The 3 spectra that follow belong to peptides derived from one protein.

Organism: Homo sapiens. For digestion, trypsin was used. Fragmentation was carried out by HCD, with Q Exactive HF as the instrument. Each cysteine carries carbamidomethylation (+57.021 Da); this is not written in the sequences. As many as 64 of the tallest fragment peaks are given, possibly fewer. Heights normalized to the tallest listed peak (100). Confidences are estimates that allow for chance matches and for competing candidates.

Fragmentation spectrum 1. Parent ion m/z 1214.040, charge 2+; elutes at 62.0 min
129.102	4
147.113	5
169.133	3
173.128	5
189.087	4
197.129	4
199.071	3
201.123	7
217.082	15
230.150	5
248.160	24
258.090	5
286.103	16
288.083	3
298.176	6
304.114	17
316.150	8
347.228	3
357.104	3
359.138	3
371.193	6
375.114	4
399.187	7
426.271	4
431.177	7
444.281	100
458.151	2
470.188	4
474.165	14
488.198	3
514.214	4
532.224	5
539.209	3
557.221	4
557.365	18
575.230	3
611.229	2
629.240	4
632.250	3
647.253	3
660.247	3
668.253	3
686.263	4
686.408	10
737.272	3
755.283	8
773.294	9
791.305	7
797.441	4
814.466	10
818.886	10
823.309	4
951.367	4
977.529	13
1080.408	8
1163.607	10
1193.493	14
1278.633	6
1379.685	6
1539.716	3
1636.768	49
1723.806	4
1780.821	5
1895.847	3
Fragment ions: [(147.11, "y1"), (248.16, "y2"), (347.23, "y3"), (444.28, "y4"), (557.37, "y5"), (686.41, "y6"), (814.47, "y7"), (977.53, "y8"), (1163.61, "y9"), (1278.63, "y10"), (1379.69, "y11"), (1539.72, "y12"), (1636.77, "y13"), (818.89, "y13++"), (1723.81, "y14"), (1780.82, "y15"), (1895.85, "y16"), (217.08, "b2"), (304.11, "b3"), (532.22, "b5"), (647.25, "b6"), (791.31, "b8"), (129.10, "y1-H2O"), (230.15, "y2-H2O"), (426.27, "y4-H2O"), (797.44, "y7-NH3"), (199.07, "b2-H2O"), (286.10, "b3-H2O"), (399.19, "b4-H2O"), (514.21, "b5-H2O"), (629.24, "b6-H2O"), (686.26, "b7-H2O"), (773.29, "b8-H2O"), (189.09, "a2"), (169.13, "PV-CO internal"), (173.13, "SL-CO internal"), (197.13, "PV internal"), (201.12, "SL internal"), (258.09, "PC internal"), (288.08, "DDG internal"), (298.18, "PVT internal"), (316.15, "SLD internal"), (359.14, "PCT internal"), (371.19, "QEL internal"), (375.11, "DDGS internal"), (431.18, "SLDD internal"), (474.17, "PCTD internal"), (660.25, "PCTDW internal"), (823.31, "PCTDWY internal")]
Best match: SESLDDGSPCTDWYQELPVTK, probability 99%

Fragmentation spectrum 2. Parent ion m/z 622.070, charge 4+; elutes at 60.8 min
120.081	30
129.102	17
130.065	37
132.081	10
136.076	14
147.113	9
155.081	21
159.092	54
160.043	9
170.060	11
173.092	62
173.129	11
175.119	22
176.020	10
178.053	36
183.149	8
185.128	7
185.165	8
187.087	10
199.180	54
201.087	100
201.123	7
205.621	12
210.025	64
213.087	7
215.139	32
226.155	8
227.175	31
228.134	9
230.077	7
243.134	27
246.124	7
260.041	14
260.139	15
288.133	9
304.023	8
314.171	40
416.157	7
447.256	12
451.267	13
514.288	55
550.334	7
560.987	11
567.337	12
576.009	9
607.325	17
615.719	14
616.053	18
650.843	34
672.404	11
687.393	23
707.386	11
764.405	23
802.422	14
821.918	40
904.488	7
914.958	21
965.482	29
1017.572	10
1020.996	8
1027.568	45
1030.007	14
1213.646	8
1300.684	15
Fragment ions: [(175.12, "y1"), (451.27, "y3"), (550.33, "y4"), (687.39, "y5"), (802.42, "y6"), (1027.57, "y8"), (514.29, "y8++"), (1213.65, "y9"), (607.33, "y9++"), (1300.68, "y10"), (650.84, "y10++"), (707.39, "y11++"), (764.41, "y12++"), (821.92, "y13++"), (914.96, "y14++"), (965.48, "y15++"), (1030.01, "y16++"), (201.09, "b2"), (314.17, "b3"), (1021.00, "y16-H2O++"), (173.09, "a2"), (173.13, "IS-CO internal"), (199.18, "LL-CO internal"), (201.12, "IS internal"), (215.14, "EL-CO internal"), (226.16, "PK internal"), (227.18, "LL internal"), (228.13, "NI internal"), (230.08, "DN internal"), (243.13, "EL internal"), (260.14, "TW-CO internal"), (288.13, "TW internal"), (416.16, "WDN internal"), (136.08, "immonium Y"), (159.09, "immonium W")]
Best match: AELLETWDNISWPKDHVYIR, probability 99%

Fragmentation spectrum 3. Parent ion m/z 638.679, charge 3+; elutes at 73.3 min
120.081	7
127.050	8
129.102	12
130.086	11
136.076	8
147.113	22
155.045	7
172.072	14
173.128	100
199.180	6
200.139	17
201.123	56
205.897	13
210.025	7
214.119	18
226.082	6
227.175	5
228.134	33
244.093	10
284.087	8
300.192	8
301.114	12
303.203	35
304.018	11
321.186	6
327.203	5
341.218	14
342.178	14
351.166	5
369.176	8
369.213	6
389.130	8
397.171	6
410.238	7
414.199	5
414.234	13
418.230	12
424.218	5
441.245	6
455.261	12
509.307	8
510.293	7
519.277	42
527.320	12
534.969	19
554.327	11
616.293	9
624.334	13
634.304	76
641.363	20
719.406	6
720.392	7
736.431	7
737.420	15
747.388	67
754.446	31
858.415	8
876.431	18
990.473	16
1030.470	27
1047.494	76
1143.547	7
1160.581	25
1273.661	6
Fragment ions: [(147.11, "y1"), (303.20, "y3"), (418.23, "y4"), (519.28, "y5"), (634.30, "y6"), (747.39, "y7"), (876.43, "y8"), (990.47, "y9"), (1047.49, "y10"), (1160.58, "y11"), (1273.66, "y12"), (201.12, "b2"), (300.19, "b3"), (414.23, "b4"), (527.32, "b5"), (641.36, "b6"), (754.45, "b7"), (129.10, "y1-H2O"), (130.09, "y1-NH3"), (616.29, "y6-H2O"), (858.42, "y8-H2O"), (1030.47, "y10-NH3"), (1143.55, "y11-NH3"), (509.31, "b5-H2O"), (510.29, "b5-NH3"), (624.33, "b6-NH3"), (736.43, "b7-H2O"), (737.42, "b7-NH3"), (173.13, "a2"), (172.07, "GN internal"), (199.18, "LL-CO internal"), (200.14, "NL-CO internal"), (214.12, "VN internal"), (226.08, "NE-H2O internal"), (227.18, "LL internal"), (228.13, "NL internal"), (244.09, "NE internal"), (301.11, "GNE internal"), (327.20, "LVN internal"), (341.22, "LNL internal"), (342.18, "NLN internal"), (389.13, "DTDG internal"), (414.20, "LGNE internal"), (441.25, "VNLN internal"), (455.26, "NLNL internal")]
Best match: SLVNLNLLGNELDTDGVK, probability 99%

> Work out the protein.
NACHT, LRR and PYD domains-containing protein 13 (NLRP13, Q86W25).

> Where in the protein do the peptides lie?
AELLETWDNISWPKDHVYIR (186-205), SESLDDGSPCTDWYQELPVTK (323-343), SLVNLNLLGNELDTDGVK (1009-1026).

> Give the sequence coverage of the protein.
A total of 59 of 1043 residues (6%).